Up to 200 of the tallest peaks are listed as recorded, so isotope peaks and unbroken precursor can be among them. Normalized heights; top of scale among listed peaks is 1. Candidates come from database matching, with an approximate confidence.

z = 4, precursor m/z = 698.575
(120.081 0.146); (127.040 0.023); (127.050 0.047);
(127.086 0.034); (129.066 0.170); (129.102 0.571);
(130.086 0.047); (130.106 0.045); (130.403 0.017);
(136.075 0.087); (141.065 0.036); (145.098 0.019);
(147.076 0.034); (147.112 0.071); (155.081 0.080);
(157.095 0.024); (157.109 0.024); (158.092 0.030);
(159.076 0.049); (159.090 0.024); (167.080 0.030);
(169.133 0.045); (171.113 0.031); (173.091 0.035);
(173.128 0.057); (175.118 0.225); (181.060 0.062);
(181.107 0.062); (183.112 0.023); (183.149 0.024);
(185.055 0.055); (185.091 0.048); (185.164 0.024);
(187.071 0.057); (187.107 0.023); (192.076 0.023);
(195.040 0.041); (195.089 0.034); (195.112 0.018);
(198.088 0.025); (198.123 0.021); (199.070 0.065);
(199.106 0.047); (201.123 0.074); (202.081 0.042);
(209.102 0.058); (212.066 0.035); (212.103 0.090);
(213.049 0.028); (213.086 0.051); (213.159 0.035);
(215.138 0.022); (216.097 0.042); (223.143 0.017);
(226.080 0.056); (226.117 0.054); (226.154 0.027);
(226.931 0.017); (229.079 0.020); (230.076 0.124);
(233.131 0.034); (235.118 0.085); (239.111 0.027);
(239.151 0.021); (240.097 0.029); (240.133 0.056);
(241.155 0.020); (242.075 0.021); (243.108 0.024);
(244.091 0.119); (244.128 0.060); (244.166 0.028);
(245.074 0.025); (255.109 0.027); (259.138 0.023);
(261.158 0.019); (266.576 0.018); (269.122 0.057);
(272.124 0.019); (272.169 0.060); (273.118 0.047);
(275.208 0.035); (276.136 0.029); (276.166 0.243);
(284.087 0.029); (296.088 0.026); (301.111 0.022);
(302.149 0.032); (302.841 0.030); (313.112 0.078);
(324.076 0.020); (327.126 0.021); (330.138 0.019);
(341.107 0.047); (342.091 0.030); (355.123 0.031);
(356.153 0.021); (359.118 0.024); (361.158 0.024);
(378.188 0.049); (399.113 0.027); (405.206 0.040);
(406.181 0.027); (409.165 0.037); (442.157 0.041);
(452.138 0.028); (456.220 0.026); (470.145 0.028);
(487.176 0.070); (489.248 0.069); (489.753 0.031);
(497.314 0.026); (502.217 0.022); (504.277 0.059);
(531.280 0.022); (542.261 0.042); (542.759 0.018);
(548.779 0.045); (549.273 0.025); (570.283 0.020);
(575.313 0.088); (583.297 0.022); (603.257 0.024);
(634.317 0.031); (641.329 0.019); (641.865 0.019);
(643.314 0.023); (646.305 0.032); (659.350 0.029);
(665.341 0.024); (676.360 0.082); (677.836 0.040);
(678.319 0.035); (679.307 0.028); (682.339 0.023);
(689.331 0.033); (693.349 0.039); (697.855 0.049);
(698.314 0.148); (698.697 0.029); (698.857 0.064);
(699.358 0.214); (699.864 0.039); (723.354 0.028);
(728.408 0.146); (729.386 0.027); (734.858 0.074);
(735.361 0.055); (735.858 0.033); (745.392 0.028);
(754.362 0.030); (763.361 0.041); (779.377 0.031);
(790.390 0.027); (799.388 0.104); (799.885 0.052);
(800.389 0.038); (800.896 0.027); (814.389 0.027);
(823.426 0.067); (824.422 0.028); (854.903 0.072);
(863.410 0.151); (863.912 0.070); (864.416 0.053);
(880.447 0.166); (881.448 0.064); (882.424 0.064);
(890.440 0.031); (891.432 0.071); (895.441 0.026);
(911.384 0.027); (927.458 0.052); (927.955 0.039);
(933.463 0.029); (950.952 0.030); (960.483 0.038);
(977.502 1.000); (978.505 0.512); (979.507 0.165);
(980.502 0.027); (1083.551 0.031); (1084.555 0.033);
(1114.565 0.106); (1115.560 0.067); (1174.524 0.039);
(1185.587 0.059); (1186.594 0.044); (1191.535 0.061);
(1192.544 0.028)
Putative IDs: {"GADNEPNGHTNGANGTVAHPGFTAVETR": "confident, 99%"}
Chemical formula: C115H175N39O43
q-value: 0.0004
From protein: homocitrate synthase (ALT_5520, A0AAN4PK64)
Protein positions: 4-31
Precursor neutral mass: 2790.271 Da
Specificity: one end was not made by the enzyme
Order not fixed by the main ion series: G1-A2, N4-E5, P6-G15, T16-V17
Fragment matches: 175.118 is y1 | 276.166 is y2 | 405.206 is y3 | 504.277 is y4 | 575.313 is y5 | 676.360 is y6 | 823.426 is y7 | 880.447 is y8 | 977.502 is y9 | 489.248 is y9²⁺ | 1114.565 is y10 | 1185.587 is y11 | 693.349 is y13²⁺ | 129.066 is b2 | 244.091 is b3 | 487.176 is b5 | 157.109 is y1-H2O | 158.092 is y1-NH3 | 259.138 is y2-NH3 | 244.128 is y4-NH3²⁺ | 863.410 is y8-NH3 | 960.483 is y9-NH3 | 548.779 is y10-H2O²⁺ | 549.273 is y10-NH3²⁺ | 634.317 is y12-NH3²⁺ | 891.432 is y18-NH3²⁺ | 226.080 is b3-H2O | 341.107 is b4-NH3 | 470.145 is b5-NH3 | 216.097 is a3 | 127.086 is internal PG-CO | 141.065 is internal GT-H2O | 145.098 is internal TA-CO | 155.081 is internal PG | 159.076 is internal GT | 171.113 is internal VA | 173.091 is internal TA | 173.128 is internal TV-CO | 181.107 is internal AH-CO | 183.112 is internal TV-H2O | 187.071 is internal AD | 195.089 is internal GH | 201.123 is internal TV | 202.081 is internal DN-CO | 209.102 is internal AH | 212.103 is internal PN | 230.076 is internal DN | 235.118 is internal HP | 239.111 is internal HT | 243.108 is internal NGA | 255.109 is internal TNG-H2O | 269.122 is internal PNG | 273.118 is internal TNG | 301.111 is internal ADN | 302.149 is internal PGF | 359.118 is internal DNE | 406.181 is internal PNGH | 120.081 is imm. F | 489.753 is y9²⁺ M+1 | 824.422 is y7 M+1 | 864.416 is y8-NH3 M+1 | 881.448 is y8 M+1 | 978.505 is y9 M+1 | 979.507 is y9 M+2 | 980.502 is y9 M+3 | 1115.560 is y10 M+1 | 1186.594 is y11 M+1

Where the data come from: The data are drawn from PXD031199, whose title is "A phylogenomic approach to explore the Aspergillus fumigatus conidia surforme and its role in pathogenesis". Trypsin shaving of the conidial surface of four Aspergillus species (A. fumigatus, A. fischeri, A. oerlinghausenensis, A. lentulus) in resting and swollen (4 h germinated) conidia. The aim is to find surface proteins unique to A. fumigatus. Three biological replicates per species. The sample: material: conidial surface peptides (trypsin shaving); medium: potato dextrose agar. Digest: trypsin. The instrument in this experiment was Q Exactive HF.